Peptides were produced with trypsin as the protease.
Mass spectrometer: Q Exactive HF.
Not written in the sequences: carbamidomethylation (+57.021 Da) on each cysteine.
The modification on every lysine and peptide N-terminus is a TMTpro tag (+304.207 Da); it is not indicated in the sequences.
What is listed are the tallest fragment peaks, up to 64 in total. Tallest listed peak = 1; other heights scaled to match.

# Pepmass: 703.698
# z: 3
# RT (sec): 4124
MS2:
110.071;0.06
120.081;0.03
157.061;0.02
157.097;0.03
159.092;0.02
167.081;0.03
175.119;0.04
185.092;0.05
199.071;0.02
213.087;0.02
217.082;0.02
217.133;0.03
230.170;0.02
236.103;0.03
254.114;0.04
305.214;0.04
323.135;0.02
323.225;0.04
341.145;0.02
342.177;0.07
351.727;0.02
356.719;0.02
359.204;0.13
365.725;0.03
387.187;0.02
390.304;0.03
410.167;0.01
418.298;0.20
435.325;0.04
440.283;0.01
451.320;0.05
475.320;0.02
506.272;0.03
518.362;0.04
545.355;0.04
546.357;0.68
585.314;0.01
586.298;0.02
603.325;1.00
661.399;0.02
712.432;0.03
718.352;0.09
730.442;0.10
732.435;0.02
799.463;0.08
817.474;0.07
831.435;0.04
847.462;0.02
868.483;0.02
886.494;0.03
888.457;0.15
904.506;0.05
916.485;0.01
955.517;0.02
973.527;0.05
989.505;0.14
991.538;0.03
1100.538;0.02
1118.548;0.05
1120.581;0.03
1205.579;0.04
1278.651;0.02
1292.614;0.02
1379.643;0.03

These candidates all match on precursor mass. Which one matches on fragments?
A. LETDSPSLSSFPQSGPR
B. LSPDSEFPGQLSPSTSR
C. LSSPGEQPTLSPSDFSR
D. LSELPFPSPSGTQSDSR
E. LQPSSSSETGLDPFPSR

E, LQPSSSSETGLDPFPSR.

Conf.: firm
Identified fragments: 120.08 -> imm F | 157.10 -> int PS-CO | 167.08 -> int PS-H2O | 175.12 -> y1 | 185.09 -> int PS | 199.07 -> int SE-H2O | 213.09 -> int DP | 217.08 -> int SE | 305.21 -> cleaved tag | 342.18 -> y3-NH3 | 359.20 -> y3 | 387.19 -> int TGLD | 390.30 -> a1 | 418.30 -> b1 | 506.27 -> y4 | 518.36 -> a2 | 546.36 -> b2 | 585.31 -> y5-H2O | 586.30 -> y5-NH3 | 603.33 -> y5 | 712.43 -> b4-H2O | 718.35 -> y6 | 730.44 -> b4 | 799.46 -> b5-H2O | 817.47 -> b5 | 831.44 -> y7 | 886.49 -> b6-H2O | 888.46 -> y8 | 904.51 -> b6 | 973.53 -> b7-H2O | 989.51 -> y9 | 991.54 -> b7 | 1100.54 -> y10-H2O | 1118.55 -> y10 | 1120.58 -> b8 | 1205.58 -> y11 | 1278.65 -> b10 | 1292.61 -> y12 | 1379.64 -> y13